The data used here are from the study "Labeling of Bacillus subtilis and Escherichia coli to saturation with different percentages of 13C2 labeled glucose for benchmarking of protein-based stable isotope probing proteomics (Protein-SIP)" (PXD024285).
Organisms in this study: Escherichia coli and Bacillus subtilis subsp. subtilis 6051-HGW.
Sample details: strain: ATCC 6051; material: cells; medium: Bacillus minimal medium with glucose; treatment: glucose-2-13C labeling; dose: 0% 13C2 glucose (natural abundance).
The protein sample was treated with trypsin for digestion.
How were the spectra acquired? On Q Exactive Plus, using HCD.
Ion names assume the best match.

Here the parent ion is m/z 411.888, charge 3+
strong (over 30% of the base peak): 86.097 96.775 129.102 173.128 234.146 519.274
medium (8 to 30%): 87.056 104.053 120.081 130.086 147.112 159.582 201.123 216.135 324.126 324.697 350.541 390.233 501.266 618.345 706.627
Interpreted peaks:
| m/z | ion |
|---|---|
| 86.10 | immonium L/I |
| 87.06 | immonium N |
| 104.05 | immonium M |
| 129.10 | y1-H2O |
| 130.09 | y1-NH3 |
| 147.11 | y1 |
| 173.13 | a2 |
| 201.12 | b2 |
| 216.14 | y2-H2O |
| 234.15 | y2 |
| 390.23 | y4 |
| 501.27 | y5-H2O |
| 519.27 | y5 |
| 618.35 | y6 |
Interpretation: SLLGNMVEGVSK (99%)
Modified residues: none
Formula: C52H92N14O18S
Calculated monoisotopic mass: 1232.6435 Da
Matched intensity: 82%
Measured neutral mass: 1232.642 Da
Residues whose order the peaks leave open: S1-L2, L3-M6, G9-V10